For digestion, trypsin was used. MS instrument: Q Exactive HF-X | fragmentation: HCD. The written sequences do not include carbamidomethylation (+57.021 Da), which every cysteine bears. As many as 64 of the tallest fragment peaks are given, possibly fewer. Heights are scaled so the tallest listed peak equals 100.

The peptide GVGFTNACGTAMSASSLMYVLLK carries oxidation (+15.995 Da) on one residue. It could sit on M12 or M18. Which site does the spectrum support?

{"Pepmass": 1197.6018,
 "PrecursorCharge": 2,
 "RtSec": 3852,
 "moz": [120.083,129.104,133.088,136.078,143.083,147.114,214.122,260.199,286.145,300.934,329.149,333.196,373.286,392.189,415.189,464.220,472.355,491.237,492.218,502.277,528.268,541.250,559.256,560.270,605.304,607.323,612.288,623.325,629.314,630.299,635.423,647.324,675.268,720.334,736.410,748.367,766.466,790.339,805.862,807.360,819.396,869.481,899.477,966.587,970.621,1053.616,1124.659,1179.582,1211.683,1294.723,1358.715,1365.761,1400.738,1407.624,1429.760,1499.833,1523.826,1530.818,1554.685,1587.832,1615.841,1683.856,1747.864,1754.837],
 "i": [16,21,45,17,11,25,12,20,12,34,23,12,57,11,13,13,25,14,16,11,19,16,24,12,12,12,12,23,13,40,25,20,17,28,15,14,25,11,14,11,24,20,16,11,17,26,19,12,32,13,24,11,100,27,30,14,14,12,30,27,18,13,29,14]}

What is seen for y6+ at 766.466, y9+ at 1053.616 and y11+ at 1211.683 fits M12 and does not fit M18. GVGFTNACGTAM[+15.9949]SASSLMYVLLK, modified at M12.

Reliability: 90%
Assigned peaks:
- 120.083: imm F
- 129.104: a2+
- 136.078: imm Y
- 147.114: y1+
- 214.122: b3+
- 260.199: y2+
- 373.286: y3+
- 472.355: y4+
- 559.256: b6-NH3+
- 629.314: b7-H2O+
- 630.299: b7-NH3+
- 635.423: y5+
- 647.324: b7+
- 766.466: y6+
- 790.339: b8-NH3+
- 807.360: b8+
- 966.587: y8+
- 1053.616: y9+
- 1124.659: y10+
- 1211.683: y11+
- 1294.723: y12-CH4SO+
- 1358.715: y12+
- 1365.761: y13-CH4SO+
- 1429.760: y13+
- 1523.826: y15-CH4SO+
- 1530.818: y14+
- 1587.832: y15+
- 1683.856: y16-CH4SO+
- 1747.864: y16+